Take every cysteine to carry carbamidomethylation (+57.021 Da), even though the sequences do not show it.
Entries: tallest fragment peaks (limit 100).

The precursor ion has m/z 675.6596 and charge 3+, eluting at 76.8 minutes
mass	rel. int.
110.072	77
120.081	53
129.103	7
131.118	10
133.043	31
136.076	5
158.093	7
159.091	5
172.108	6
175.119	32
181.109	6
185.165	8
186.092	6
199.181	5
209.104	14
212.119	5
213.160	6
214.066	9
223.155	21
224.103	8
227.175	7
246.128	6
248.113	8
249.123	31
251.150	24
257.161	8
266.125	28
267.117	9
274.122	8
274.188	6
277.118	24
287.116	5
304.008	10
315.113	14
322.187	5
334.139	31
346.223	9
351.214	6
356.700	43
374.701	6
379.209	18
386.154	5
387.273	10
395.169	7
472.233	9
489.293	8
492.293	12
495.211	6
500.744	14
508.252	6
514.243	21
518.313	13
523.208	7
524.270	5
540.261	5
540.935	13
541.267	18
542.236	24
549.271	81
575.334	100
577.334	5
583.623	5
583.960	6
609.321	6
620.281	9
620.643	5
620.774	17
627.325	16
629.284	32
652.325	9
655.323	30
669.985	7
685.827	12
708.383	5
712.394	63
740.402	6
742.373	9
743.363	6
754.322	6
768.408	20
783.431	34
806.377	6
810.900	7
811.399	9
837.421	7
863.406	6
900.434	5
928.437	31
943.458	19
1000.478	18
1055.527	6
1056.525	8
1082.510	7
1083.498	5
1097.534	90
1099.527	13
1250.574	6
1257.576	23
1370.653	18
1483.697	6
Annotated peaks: 175.119 -> y1, 274.188 -> y2, 387.273 -> y3, 518.313 -> y4, 575.334 -> y5, 712.394 -> y6, 356.700 -> y6^2, 783.431 -> y7, 943.458 -> y8, 472.233 -> y8^2, 1000.478 -> y9, 500.744 -> y9^2, 1097.534 -> y10, 549.271 -> y10^2, 1257.576 -> y11, 629.284 -> y11^2, 1370.653 -> y12, 685.827 -> y12^2, 742.373 -> y13^2, 810.900 -> y14^2, 583.623 -> y16^3, 277.118 -> b2, 334.139 -> b3, 542.236 -> b5, 655.323 -> b6, 768.408 -> b7, 928.437 -> b8, 1082.510 -> b10, 158.093 -> y1-17, 257.161 -> y2-17, 251.150 -> y4-17^2, 620.774 -> y11-17^2, 249.123 -> a2, 514.243 -> a5, 627.325 -> a6, 900.434 -> a8, 669.985 -> prec-17^3, 181.109 -> internal AH-28, 185.165 -> internal IV-28, 199.181 -> internal LL-28, 209.104 -> internal AH, 213.160 -> internal IV, 227.175 -> internal LL, 246.128 -> internal LC-28, 266.125 -> internal GAH, 274.122 -> internal LC, 315.113 -> internal CPG, 322.187 -> internal AHL, 379.209 -> internal GAHL, 395.169 -> internal EGAH, 523.208 -> internal PGCAH, 110.072 -> imm H, 120.081 -> imm F, 133.043 -> imm C(cam), 583.960 -> y16^3 13C, 811.399 -> y14^2 13C
Assignment: FEGAHLLCPGCAHGMIVR [very high]
Elemental formula: C87H137N27O23S3
Monoisotopic mass: 2023.9543 Da
Share of listed intensity explained: 79%
Backbone bonds with an ion: 16 of 17
Measured neutral mass: 2023.957 Da
Residues the ladder does not order: F1-E2

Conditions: Origin (species): Helicobacter cinaedi CCUG 18818 = ATCC BAA-847. Enzyme used for proteolysis: trypsin. The instrument used was Q Exactive HF.